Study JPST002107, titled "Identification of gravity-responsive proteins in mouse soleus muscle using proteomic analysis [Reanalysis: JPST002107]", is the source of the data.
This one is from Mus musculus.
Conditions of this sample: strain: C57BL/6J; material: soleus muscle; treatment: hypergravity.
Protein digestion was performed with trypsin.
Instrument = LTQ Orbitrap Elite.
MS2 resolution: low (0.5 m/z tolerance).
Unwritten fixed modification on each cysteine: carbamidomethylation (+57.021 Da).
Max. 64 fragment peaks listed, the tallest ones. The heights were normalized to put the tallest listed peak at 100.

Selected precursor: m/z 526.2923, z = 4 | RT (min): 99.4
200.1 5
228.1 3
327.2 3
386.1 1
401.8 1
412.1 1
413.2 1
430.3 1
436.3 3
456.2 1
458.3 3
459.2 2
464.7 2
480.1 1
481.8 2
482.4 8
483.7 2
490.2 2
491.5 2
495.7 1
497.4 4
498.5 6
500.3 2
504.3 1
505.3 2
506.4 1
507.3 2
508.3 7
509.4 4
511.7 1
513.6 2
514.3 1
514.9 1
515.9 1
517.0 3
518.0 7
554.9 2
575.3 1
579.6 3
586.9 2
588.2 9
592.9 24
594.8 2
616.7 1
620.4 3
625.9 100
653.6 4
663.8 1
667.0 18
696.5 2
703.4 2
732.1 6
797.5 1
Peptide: NLVNKEVMQMLVELAKSR
Match confidence: near certain
PTMs: none | Formula: C90H160N26O27S2 | Theoretical neutral mass: 2101.1388 Da | Matched intensity: 56% | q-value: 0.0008 | Neutral mass: 2101.140 Da | Order not shown by the fragments: N1-L2, N4-V7, Q9-M10, L11-R18
Identified fragments: {"200.1": "a2", "228.1": "b2", "327.2": "b3", "458.3": "y8^2", "588.2": "y10^2", "592.9": "y15^3", "625.9": "y16^3", "653.6": "y11^2"}